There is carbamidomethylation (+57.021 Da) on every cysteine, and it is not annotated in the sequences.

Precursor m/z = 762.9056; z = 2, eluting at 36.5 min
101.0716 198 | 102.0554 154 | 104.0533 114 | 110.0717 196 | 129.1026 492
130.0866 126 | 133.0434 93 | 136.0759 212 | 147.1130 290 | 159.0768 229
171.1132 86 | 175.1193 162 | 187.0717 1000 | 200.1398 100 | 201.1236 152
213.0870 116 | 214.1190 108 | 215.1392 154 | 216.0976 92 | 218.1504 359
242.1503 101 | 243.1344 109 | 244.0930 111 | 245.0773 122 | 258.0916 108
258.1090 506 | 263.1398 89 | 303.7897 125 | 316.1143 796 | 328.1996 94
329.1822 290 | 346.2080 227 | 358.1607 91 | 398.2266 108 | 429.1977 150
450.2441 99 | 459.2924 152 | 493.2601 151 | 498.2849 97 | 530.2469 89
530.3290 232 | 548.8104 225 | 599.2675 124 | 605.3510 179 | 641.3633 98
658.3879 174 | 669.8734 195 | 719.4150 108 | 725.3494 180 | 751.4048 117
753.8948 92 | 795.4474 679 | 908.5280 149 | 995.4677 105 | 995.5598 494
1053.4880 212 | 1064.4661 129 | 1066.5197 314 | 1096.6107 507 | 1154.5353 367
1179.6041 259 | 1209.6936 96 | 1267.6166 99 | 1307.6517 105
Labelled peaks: 147.1130 = y(1) +K, 218.1504 = y(2) +A, 346.2080 = y(3) +Q, 459.2924 = y(4) +I, 530.3290 = y(5) +A, 658.3879 = y(6) +Q, 795.4474 = y(7) +H, 398.2266 = y(7)++, 908.5280 = y(8) +L, 995.5598 = y(9) +S, 498.2849 = y(9)++, 1096.6107 = y(10) +T, 548.8104 = y(10)++, 1209.6936 = y(11) +L, 605.3510 = y(11)++, 669.8734 = y(12)++ +E, 187.0717 = b(2) +AD, 316.1143 = b(3) +E, 429.1977 = b(4) +L, 530.2469 = b(5) +T, 995.4677 = b(9), 1066.5197 = b(10) +A, 1179.6041 = b(11) +I, 1307.6517 = b(12) +Q, 129.1026 = y(1)-H2O, 130.0866 = y(1)-NH3, 200.1398 = y(2)-H2O, 201.1236 = y(2)-NH3, 328.1996 = y(3)-H2O, 329.1822 = y(3)-NH3, 641.3633 = y(6)-NH3, 599.2675 = b(6)-H2O, 159.0768 = a(2), 753.8948 = p-H2O++, 215.1392 = int LT, 242.1503 = int IQ, 243.1344 = int EL, 245.0773 = int DE, 358.1607 = int DEL, 450.2441 = int LHQA, 101.0716 = imm. Q, 102.0554 = imm. E, 110.0717 = imm. H
Match: ADELTSLHQAIQAK (confident)
Modifications: none
Molecular formula: C65H109N19O23
Share of listed intensity explained: 75%
Cleavages seen: 12 of 13
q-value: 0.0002
Measured neutral mass: 1523.797 Da
Residues whose order the peaks leave open: A1-D2

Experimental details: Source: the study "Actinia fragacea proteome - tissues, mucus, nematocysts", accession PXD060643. The analysed material came from Actinia fragacea. Sample conditions: extract: SDT buffer protein extract, trypsin digest. Protease: trypsin. Instrument and fragmentation method: Q Exactive HF, HCD.